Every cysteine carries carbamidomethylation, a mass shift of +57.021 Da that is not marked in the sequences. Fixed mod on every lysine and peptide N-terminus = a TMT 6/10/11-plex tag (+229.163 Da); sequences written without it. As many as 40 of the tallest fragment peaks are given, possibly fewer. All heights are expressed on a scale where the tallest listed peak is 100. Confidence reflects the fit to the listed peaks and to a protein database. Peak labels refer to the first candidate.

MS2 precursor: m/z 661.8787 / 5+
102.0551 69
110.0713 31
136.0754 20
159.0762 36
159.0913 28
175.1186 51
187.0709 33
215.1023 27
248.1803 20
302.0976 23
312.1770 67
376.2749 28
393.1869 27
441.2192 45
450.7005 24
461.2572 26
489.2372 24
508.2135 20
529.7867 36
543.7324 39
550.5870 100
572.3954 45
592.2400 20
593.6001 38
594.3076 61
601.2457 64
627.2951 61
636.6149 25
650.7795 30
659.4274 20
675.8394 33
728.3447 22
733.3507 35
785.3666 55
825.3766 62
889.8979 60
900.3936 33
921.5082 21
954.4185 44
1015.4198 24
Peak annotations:
102.0551,imm E
110.0713,imm H
136.0754,imm Y
159.0762,int. GT
159.0913,imm W
175.1186,y1
187.0709,int. DA
215.1023,int. VD
302.0976,int. DAD
312.1770,y2
393.1869,y6^2
441.2192,y3
450.7005,y7^2
461.2572,b6^2
489.2372,b10^3
508.2135,y8^2
529.7867,b7^2
543.7324,y9^2
592.2400,y10-H2O^2
594.3076,b8^2
601.2457,y10^2
627.2951,y4
650.7795,y11^2
675.8394,b9^2
728.3447,y5
733.3507,b10^2
785.3666,y6
825.3766,b12-H3PO4^2
889.8979,b13-H3PO4^2
900.3936,y7
921.5082,b6
954.4185,b14-H3PO4^2
1015.4198,y8
Candidates, best first:
1) AIQNHQHEYDS(ph)DEEVDADDGTWEHR [near certain, 99%]
PTMs: phosphorylation on S11; Calculated mass: 3304.3534 Da; Precursor mass error: +1.1 ppm; Cleavages seen: 16 of 24; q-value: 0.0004; Source protein: SURP and G-patch domain-containing protein 1 isoform X1 (sugp1, A0A8M1RIH6); Species: Danio rerio; Neutral mass: 3304.357 Da

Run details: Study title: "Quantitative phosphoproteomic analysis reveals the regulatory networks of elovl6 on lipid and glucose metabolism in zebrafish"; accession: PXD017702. The material is from Danio rerio. Conditions of this sample: material: liver; extract: IMAC phosphopeptide enrichment; tmt mix: wild type and elovl6 knockout livers. The proteins underwent trypsin digestion. MS/MS on Q Exactive Plus, fragmentation by HCD.